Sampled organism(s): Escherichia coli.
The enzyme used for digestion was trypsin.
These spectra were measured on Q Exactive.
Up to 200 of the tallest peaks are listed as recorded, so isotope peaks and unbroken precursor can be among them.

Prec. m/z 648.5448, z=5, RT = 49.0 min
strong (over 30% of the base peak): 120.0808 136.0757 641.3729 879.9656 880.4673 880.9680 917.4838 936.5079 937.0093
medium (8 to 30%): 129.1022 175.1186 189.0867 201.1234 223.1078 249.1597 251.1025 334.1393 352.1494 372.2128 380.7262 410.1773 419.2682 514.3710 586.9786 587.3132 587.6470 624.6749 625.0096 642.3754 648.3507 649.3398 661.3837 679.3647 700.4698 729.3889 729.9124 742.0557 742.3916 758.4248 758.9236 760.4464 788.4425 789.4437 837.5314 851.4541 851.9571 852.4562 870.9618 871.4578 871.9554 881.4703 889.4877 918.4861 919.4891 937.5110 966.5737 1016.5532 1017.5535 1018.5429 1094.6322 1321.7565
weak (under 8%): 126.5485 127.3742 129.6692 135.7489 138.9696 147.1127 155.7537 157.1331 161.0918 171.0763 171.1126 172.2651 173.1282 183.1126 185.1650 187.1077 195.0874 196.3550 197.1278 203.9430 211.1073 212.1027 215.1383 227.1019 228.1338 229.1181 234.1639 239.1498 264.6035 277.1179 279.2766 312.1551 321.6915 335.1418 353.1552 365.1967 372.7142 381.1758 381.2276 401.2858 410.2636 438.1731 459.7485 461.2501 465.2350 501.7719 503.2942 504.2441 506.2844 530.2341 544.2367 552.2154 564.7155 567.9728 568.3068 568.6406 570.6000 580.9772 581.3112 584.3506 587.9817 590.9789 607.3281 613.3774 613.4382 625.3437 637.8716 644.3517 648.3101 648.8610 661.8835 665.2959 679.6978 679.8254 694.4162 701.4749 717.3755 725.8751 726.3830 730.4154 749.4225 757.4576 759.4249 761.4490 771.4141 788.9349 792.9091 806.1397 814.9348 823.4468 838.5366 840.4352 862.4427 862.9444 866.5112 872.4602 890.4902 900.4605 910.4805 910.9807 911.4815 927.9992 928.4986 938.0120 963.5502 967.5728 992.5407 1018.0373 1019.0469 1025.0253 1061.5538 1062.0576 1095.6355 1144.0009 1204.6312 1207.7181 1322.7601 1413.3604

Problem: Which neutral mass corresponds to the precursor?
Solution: 3237.688 Da, from (m/z − 1.00728) × 5.

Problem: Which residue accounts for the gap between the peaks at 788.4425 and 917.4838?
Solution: The residue mass of glutamate (E) is 129.0426, which matches the gap of 129.0413.

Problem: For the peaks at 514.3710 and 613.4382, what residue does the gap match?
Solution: The observed gap, 99.0672, agrees with the residue mass of valine (V), 99.0684.

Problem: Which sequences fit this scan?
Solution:
1. VRLTNGFEVTSYIGGEGHNLQEHSVILIR (99%)

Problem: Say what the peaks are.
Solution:
ion	m/z
y1	175.1186
y3	401.2858
y4	514.3710
y5	613.4382
y6	700.4698
y7	837.5314
y7(2+)	419.2682
y8	966.5737
y9	1094.6322
y10	1207.7181
y11	1321.7565
y11(2+)	661.3837
y12(2+)	729.9124
y13(2+)	758.4248
y15(2+)	851.4541
y15(3+)	567.9728
y16(2+)	879.9656
y16(3+)	586.9786
y17(2+)	936.5079
y17(3+)	624.6749
y18(2+)	1018.0373
y19(2+)	1061.5538
b5	584.3506
b6	641.3729
b7	788.4425
b8	917.4838
b9	1016.5532
b11	1204.6312
b16(2+)	862.4427
y7-18(2+)	410.2636
y13-18(2+)	749.4225
y16-18(2+)	870.9618
y16-17(2+)	871.4578
y17-17(2+)	927.9992
b2-17	239.1498
b2-17(2+)	120.0808
b7-17	771.4141
b8-17	900.4605
a6	613.3774
a7	760.4464
a8	889.4877
internal TS-28	161.0918
internal TS-18	171.0763
internal IG	171.1126
internal VT-28	173.1282
internal VT-18	183.1126
internal SV	187.1077
internal TS	189.0867
internal GH	195.0874
internal LT-18	197.1278
internal VT	201.1234
internal EV-18	211.1073
internal LT	215.1383
internal SY-28	223.1078
internal NL	228.1338
internal EV	229.1181
internal SY	251.1025
internal FE	277.1179
internal GFE	334.1393
internal TSY	352.1494
internal EGHN	438.1731
internal TSYI	465.2350
Y immonium	136.0757
internal GFE 13C	335.1418
internal TSY 13C	353.1552
y15(3+) 13C	568.3068
y15(3+) 13C2	568.6406
y16(3+) 13C	587.3132
y16(3+) 13C2	587.6470
y16(3+) 13C3	587.9817
y17(3+) 13C	625.0096
y17(3+) 13C2	625.3437
b6 13C	642.3754
y11(2+) 13C	661.8835
y6 13C	701.4749
y12(2+) 13C	730.4154
y13(2+) 13C	758.9236
y13(2+) 13C2	759.4249
a7 13C	761.4490
b7 13C	789.4437
y7 13C	838.5366
y15(2+) 13C	851.9571
y15(2+) 13C2	852.4562
b16(2+) 13C	862.9444
y16-17(2+) 13C	871.9554
y16-17(2+) 13C2	872.4602
y16(2+) 13C	880.4673
y16(2+) 13C2	880.9680
y16(2+) 13C3	881.4703
a8 13C	890.4902
b8 13C	918.4861
b8 13C2	919.4891
y17-17(2+) 13C	928.4986
y17(2+) 13C	937.0093
y17(2+) 13C2	937.5110
y17(2+) 13C3	938.0120
y8 13C	967.5728
b9 13C	1017.5535
y18(2+) 13C	1018.5429
y18(2+) 13C2	1019.0469
y19(2+) 13C	1062.0576
y9 13C	1095.6355
y11 13C	1322.7601

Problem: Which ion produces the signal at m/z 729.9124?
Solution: At m/z 729.9124: y12(2+), corresponding to the last 12 residues (HNLQEHSVILIR), charge 2+.

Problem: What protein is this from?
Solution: Small ribosomal subunit protein uS12 (rpsL, P0A7S5), residues 55 to 83.

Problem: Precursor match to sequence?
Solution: theoretical_mz=648.5452; error=-0.6 ppm.

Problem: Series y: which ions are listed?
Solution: y1, y3, y4, y5, y6, y7, y8, y9, y10, y11, y12, y13, y15, y16, y17, y18 and y19.